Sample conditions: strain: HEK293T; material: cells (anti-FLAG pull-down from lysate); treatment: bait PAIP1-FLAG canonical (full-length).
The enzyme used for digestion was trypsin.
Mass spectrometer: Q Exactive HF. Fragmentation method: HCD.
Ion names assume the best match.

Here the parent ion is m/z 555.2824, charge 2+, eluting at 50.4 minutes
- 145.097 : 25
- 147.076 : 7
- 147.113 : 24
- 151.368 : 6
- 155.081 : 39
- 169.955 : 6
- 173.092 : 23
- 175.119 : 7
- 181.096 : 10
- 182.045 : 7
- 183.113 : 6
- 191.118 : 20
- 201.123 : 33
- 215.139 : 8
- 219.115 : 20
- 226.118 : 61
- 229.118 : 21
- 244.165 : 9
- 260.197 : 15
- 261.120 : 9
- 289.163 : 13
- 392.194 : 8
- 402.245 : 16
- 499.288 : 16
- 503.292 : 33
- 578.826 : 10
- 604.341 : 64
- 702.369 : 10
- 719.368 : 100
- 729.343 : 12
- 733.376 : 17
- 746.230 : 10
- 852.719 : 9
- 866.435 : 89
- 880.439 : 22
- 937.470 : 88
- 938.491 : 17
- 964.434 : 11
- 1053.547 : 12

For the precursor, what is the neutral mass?
The neutral mass is 1108.550 Da, from (m/z − 1.00728) × 2.

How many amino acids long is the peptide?
Number of residues: 11.

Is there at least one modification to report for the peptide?
No, there is none to report.

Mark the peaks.
y1 175.119, y3 289.163, y4 402.245, y5 503.292, y6 604.341, y7 719.368, y8 866.435, y9 937.470, b2 173.092, b2-H2O 155.081, b3-H2O 226.118, a2 145.097, int. AF-CO 191.118, int. TL 215.139, int. AF 219.115

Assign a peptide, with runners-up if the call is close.
1) ATAFDTTLGGR - 0.99